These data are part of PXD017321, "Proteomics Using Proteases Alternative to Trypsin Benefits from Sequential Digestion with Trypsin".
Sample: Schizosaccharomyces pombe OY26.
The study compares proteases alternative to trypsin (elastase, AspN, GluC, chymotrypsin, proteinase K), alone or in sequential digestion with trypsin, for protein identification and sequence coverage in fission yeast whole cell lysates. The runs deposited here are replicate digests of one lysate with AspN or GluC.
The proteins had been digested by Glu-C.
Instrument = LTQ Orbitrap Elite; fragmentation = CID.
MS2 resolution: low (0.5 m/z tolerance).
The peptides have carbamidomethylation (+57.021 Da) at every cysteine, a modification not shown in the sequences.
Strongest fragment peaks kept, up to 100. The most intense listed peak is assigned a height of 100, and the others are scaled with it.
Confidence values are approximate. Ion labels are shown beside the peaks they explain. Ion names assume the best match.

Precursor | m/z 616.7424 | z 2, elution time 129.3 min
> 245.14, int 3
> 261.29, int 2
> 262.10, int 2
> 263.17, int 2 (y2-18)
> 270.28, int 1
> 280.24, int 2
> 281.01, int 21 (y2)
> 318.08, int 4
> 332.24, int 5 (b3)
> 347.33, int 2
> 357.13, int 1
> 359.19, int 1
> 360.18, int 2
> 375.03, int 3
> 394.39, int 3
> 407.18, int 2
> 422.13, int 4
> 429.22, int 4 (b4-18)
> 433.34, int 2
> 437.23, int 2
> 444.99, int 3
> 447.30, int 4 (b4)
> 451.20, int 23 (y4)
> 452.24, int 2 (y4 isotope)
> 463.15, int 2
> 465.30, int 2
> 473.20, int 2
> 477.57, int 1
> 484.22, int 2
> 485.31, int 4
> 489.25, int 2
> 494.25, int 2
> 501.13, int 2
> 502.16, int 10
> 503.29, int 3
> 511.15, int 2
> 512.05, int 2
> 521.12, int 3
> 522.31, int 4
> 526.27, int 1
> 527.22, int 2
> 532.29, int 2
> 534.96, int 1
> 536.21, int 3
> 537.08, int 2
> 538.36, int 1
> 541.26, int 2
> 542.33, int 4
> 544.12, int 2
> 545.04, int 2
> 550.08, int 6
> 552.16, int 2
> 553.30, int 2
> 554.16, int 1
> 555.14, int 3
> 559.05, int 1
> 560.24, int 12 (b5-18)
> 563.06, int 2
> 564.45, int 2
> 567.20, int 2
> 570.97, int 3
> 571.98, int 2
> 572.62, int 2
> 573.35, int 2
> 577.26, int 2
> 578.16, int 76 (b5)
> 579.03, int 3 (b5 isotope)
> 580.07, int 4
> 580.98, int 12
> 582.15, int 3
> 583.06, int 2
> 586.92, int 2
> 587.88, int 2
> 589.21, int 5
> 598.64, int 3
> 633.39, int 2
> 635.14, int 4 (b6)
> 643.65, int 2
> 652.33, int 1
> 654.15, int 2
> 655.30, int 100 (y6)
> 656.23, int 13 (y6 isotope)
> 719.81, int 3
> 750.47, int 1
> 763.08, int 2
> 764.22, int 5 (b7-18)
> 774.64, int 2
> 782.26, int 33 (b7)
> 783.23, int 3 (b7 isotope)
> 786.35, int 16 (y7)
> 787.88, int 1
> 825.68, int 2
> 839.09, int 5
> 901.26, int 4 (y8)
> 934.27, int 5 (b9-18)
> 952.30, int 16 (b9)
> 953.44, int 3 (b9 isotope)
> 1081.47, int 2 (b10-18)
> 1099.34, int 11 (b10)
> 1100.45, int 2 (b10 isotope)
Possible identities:
1. SDEDMGFGLFD [99%]
Modified residues: none; Formula: C53H73N11O21S; Calculated monoisotopic mass: 1231.4703 Da; Mass error: -0.1 ppm